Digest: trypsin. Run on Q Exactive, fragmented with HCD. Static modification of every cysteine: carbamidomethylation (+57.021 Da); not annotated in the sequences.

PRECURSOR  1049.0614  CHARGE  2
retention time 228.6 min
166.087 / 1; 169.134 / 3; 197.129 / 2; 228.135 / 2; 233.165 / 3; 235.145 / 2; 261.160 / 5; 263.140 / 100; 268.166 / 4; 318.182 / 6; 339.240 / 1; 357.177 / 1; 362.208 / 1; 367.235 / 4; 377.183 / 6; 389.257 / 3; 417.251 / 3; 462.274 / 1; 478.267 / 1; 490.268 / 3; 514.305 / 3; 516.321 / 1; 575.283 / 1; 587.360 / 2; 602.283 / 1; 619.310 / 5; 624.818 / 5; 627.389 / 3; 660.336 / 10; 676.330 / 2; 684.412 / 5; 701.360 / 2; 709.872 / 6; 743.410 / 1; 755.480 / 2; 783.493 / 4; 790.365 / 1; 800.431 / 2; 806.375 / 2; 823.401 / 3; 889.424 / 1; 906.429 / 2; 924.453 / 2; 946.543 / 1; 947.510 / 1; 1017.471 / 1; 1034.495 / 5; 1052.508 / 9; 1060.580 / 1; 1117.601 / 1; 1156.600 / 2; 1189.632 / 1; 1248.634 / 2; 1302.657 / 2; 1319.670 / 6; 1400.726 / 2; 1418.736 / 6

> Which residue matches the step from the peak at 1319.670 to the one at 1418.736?
The spacing comes out at 99.066. That corresponds to valine (V), residue mass 99.068.

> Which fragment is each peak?
m/z 166.087: y1 +F
m/z 362.208: y3 +VP
m/z 263.140: b2 +YV
m/z 377.183: b3 +N
m/z 490.268: b4 +L
m/z 619.310: b5 +E
m/z 676.330: b6 +G
m/z 823.401: b7 +F
m/z 924.453: b8 +T
m/z 1052.508: b9 +Q
m/z 1248.634: b11 +PV
m/z 1319.670: b12 +A
m/z 1418.736: b13 +V
m/z 602.283: b5-NH3
m/z 806.375: b7-NH3
m/z 1034.495: b9-H2O
m/z 1400.726: b13-H2O
m/z 235.145: a2
m/z 462.274: a4
m/z 169.134: int(PV-CO)
m/z 197.129: int(PV)
m/z 228.135: int(NL)
m/z 233.165: int(FL-CO)
m/z 261.160: int(FL)
m/z 268.166: int(PVA)
m/z 318.182: int(AVF)
m/z 357.177: int(NLE)
m/z 367.235: int(PVAV)
m/z 417.251: int(VAVF)
m/z 514.305: int(PVAVF)
m/z 627.389: int(PVAVFL)

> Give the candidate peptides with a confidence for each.
YVNLEGFTQPVAVFLGVPF
Posterior probability: 0.99
Also possible: none close

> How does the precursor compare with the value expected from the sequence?
The computed m/z is 1049.0564; the error is therefore +4.8 ppm.

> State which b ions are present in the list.
b2, b3, b4, b5, b6, b7, b8, b9, b11, b12 and b13.